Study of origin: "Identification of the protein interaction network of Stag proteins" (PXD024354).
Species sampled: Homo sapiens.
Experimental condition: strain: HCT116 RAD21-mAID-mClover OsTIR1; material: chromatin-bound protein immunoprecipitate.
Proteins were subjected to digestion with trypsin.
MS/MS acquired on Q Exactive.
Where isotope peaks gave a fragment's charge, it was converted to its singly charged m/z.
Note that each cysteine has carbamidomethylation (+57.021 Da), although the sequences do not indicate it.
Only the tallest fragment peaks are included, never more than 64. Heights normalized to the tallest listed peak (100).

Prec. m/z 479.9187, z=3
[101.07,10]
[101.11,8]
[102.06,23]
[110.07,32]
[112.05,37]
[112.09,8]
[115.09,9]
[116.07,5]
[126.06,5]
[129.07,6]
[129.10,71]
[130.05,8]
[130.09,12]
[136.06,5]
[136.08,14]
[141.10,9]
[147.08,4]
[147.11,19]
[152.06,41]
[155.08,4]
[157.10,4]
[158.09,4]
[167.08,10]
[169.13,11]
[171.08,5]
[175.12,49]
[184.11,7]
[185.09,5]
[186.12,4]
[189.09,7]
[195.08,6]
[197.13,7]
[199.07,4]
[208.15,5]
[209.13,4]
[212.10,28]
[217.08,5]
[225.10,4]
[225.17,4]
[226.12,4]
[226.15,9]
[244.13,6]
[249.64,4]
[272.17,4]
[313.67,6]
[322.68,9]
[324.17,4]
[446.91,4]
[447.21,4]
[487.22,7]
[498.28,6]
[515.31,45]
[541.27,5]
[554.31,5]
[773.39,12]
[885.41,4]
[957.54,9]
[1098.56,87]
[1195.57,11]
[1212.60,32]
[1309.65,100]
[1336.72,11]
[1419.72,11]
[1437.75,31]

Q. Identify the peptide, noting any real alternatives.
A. {"KPNPVEEEPSRR": "99%"}

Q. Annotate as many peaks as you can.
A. y11 1309.65; y9 1098.56; y1 175.12; y4 515.31; y10 1212.60; precursor 1437.75; int. PN 212.10; imm(E) 102.06; y6 773.39; y10-17 1195.57; int. PV-28 169.13; int. PS-18 167.08; y5(2+) 322.68; b2 226.15; imm(R-17) 112.09; a1 101.11; int. PN-28 184.11; int. PV 197.13; y4-17 498.28; y5-18(2+) 313.67; b2-18 208.15; y9-17(2+) 541.27; int. PS 185.09; y1-17 158.09; y7-17 885.41; y4-17(2+) 249.64; b2-17 209.13; int. PS-28 157.10